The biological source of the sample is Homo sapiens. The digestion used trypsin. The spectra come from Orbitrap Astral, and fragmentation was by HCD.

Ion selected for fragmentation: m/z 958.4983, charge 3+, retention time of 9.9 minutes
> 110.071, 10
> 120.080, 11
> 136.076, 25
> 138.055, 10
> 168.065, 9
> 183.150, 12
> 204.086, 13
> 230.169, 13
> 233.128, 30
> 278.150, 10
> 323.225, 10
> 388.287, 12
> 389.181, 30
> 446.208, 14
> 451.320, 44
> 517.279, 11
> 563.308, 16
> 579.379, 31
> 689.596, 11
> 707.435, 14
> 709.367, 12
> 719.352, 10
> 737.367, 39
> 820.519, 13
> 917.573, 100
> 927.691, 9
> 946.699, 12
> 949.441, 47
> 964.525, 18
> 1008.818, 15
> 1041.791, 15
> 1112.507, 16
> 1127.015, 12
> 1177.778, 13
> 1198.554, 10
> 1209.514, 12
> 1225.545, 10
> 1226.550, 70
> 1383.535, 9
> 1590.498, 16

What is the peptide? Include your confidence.
#1 [TMTpro]-EESSPDYNPYQGVSVPLQQK[TMTpro] (confidence 99%)

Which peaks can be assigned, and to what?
{"y(1)": 451.320, "y(2)": 579.379, "y(3)": 707.435, "y(4)": 820.519, "y(5)": 917.573, "b(4)": 737.367, "b(6)": 949.441, "b(7)": 1112.507, "b(8)": 1226.550, "b(4)-18": 719.352, "b(8)-17": 1209.514, "a(4)": 709.367, "a(8)": 1198.554, "int. PYQ": 389.181, "Y immonium": 136.076}

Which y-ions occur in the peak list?
y1, y2, y3, y4 and y5.

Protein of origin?
Secretogranin-2 (SCG2, P13521), residues 72 to 91.